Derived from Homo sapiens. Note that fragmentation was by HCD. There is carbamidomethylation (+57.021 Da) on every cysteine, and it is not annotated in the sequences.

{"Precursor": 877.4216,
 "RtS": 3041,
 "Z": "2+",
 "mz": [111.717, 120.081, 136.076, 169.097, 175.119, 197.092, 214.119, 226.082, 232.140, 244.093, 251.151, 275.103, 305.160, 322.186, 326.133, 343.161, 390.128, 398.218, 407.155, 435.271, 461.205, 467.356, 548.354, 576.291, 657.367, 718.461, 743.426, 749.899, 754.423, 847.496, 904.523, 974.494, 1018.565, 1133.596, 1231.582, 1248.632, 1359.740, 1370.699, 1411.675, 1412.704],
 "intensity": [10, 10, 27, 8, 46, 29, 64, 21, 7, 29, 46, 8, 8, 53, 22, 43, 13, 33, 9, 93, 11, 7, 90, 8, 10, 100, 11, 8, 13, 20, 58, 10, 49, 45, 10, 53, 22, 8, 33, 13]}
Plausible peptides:
1. VNEYDDNGEGIILFR, probability 99%
Modifications: none
Elemental formula: C77H116N20O27
Calculated monoisotopic mass: 1752.8319 Da
Error: -1.8 ppm
Share of listed intensity explained: 79%
Backbone bonds with an ion: 12 of 14
Protein: Protein disulfide-isomerase A3 (PDIA3, P30101)
Precursor neutral mass: 1752.829 Da
Residues whose order the peaks leave open: V1-N2, G10-I11
Peaks accounted for:
120.081: imm F
136.076: imm Y
175.119: y1+
197.092: b2-NH3+
214.119: b2+
226.082: int(NE-H2O)
244.093: int(NE)
305.160: y2-NH3+
322.186: y2+
326.133: b3-NH3+
343.161: b3+
407.155: int(NEY)
435.271: y3+
548.354: y4+
718.461: y6+
847.496: y7+
904.523: y8+
1018.565: y9+
1133.596: y10+
1231.582: y11-NH3+
1248.632: y11+
1411.675: y12+